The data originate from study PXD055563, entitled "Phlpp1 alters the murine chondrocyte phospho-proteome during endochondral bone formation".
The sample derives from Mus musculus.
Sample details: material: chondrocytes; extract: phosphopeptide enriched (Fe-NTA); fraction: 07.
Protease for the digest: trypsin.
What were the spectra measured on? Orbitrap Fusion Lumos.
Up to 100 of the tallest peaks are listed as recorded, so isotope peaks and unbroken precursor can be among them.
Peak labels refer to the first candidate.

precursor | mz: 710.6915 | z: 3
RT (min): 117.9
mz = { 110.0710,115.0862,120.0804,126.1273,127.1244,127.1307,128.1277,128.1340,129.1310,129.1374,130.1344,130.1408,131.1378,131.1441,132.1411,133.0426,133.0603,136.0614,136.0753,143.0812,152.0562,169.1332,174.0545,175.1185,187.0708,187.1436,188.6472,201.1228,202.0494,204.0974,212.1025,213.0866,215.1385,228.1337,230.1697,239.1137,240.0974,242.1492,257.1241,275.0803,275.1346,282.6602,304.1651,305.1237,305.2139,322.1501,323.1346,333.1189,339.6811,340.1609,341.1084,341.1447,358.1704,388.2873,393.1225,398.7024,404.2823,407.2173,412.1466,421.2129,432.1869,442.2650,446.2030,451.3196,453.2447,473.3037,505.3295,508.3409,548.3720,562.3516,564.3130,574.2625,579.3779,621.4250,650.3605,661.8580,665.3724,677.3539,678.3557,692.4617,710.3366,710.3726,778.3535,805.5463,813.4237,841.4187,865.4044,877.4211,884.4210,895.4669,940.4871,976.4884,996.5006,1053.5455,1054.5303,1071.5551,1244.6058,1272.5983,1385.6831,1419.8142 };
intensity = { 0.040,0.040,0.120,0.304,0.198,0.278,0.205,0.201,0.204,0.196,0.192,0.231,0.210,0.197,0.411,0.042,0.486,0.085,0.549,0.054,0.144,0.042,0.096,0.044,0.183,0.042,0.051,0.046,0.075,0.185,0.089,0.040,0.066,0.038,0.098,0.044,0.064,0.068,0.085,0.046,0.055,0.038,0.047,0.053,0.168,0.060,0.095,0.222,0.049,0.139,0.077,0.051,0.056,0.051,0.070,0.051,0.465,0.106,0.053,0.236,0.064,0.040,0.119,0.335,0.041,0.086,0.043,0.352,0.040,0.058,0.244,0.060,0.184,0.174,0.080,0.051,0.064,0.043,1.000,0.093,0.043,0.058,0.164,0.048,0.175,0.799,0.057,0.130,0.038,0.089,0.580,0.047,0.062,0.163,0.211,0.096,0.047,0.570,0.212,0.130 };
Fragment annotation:
* 204.0974 = y2
* 275.1346 = y3
* 404.2823 = b1
* 564.3130 = b2
* 678.3557 = b3
* 841.4187 = b4
* 940.4871 = b5
* 1054.5303 = b6
* 1272.5983 = b7
* 1385.6831 = b8
* 187.0708 = y2-NH3
* 257.1241 = y3-H2O
* 650.3605 = a3
* 813.4237 = a4
* 1244.6058 = a7
* 115.0862 = int AA-CO
* 143.0812 = int AA
* 187.1436 = int TI-CO
* 215.1385 = int TI
* 242.1492 = int IQ
* 275.0803 = int C(cam)N
* 305.1237 = int NW(diox)-CO
* 333.1189 = int NW(diox)
* 340.1609 = int QQT-H2O
* 358.1704 = int QQT
* 432.1869 = int VNW(diox)
* 446.2030 = int NW(diox)I
* 574.2625 = int NW(diox)IQ
* 133.0426 = imm C(cam)
* 136.0753 = imm Y
* 305.2139 = whole tag
* 126.1273 = tag reporter
* 127.1244 = tag reporter
* 127.1307 = tag reporter
* 128.1277 = tag reporter
* 128.1340 = tag reporter
* 129.1310 = tag reporter
* 129.1374 = tag reporter
* 130.1344 = tag reporter
* 130.1408 = tag reporter
* 131.1378 = tag reporter
* 131.1441 = tag reporter
* 132.1411 = tag reporter
Proposed sequence: (tmtpro)-VC(cam)NYVNW(diox)IQQTIAAN
P(correct): 90%
Monoisotopic mass: 2129.0536 Da
Intensity explained: 64%
Bonds covered: 10 of 14
Protein's organism: Sus scrofa
Neutral mass: 2129.053 Da